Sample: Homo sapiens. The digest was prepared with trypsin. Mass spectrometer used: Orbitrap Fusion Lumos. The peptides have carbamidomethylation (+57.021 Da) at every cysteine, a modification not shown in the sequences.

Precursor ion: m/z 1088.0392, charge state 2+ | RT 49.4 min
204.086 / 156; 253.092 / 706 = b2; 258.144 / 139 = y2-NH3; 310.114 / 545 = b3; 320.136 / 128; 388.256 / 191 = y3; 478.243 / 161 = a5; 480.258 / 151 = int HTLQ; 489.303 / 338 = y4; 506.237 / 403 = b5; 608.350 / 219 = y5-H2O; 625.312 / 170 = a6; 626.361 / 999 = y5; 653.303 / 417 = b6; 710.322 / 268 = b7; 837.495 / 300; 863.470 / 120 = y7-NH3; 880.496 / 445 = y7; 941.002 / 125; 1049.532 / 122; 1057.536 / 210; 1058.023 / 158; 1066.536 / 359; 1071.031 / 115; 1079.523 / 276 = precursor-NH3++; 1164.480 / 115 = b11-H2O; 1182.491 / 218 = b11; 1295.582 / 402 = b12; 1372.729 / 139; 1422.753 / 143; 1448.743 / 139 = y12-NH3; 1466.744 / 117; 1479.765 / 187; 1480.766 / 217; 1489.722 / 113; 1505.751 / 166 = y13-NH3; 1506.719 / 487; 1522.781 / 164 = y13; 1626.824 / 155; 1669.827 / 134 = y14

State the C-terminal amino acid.
Lysine, symbol K.

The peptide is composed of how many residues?
Residues: 19.

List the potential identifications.
  DHGPVFGPCSQLPR[+0.9840]HTLQK: 0.90